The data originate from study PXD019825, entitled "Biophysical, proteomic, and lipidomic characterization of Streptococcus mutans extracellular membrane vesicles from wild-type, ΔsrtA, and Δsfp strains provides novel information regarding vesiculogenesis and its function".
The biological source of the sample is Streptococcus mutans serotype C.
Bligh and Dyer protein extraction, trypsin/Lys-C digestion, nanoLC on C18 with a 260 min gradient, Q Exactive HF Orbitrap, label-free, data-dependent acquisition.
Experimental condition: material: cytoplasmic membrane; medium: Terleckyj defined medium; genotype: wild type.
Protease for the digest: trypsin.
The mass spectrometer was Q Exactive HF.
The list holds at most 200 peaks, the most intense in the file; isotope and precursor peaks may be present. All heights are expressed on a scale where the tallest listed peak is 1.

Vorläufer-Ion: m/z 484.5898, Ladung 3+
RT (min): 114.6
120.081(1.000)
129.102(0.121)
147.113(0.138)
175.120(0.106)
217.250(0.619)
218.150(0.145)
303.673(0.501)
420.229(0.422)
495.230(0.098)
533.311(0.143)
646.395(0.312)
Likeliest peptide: GGSNTIFELLAMAK (0.90)
Molecular formula: C64H106N16O20S
Theoretical neutral mass: 1450.7490 Da
Precursor mass error: -1.0 ppm
Backbone bonds with an ion: 5 of 13
Observed mass: 1450.748 Da
Residues whose order the peaks leave open: G1-E8, A11-M12
Peak assignments: 120.08: imm F | 129.10: y1-H2O | 147.11: y1 | 218.15: y2 | 420.23: y4 | 533.31: y5 | 646.40: y6